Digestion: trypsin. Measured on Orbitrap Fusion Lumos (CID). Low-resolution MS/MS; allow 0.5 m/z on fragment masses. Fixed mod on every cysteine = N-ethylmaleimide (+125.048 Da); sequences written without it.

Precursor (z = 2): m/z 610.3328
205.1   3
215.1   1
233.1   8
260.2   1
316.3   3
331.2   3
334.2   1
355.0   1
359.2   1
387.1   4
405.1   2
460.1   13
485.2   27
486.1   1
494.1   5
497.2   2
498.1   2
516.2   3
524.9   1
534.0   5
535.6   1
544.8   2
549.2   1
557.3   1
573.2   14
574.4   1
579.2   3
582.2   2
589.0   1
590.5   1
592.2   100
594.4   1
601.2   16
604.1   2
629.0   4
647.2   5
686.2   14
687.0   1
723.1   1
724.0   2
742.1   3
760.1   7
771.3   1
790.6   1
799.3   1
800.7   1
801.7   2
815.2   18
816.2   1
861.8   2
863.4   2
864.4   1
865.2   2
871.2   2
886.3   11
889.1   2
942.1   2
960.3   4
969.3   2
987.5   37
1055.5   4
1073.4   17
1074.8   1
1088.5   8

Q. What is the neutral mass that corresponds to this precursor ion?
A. Multiplying (m/z − 1.00728) by 2 gives a neutral mass of 1218.651 Da.

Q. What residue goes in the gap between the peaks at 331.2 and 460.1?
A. The gap is 128.9, which matches glutamate (E), residue mass 129.0.

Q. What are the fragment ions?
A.
| m/z | ion |
|---|---|
| 316.3 | b3 |
| 331.2 | y3 |
| 387.1 | b4 |
| 460.1 | y4 |
| 494.1 | y9-H2O++ |
| 516.2 | b5 |
| 573.2 | y5 |
| 574.4 | y5 iso1 |
| 601.2 | precursor-H2O++ |
| 647.2 | b6 |
| 742.1 | b7-H2O |
| 760.1 | b7 |
| 886.3 | y8-H2O |
| 960.3 | b9 |
| 987.5 | y9-H2O |
| 1055.5 | b10-H2O |
| 1073.4 | b10 |
| 1088.5 | y10-H2O |

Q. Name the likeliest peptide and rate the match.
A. LTTAEMIEAIK (confident)

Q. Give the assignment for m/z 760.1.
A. The ion at m/z 760.1 is b7, corresponding to the first 7 residues (LTTAEMI), charge 1+.

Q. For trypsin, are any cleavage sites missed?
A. There are none.

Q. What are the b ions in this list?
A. b3, b4, b5, b6, b7, b9 and b10.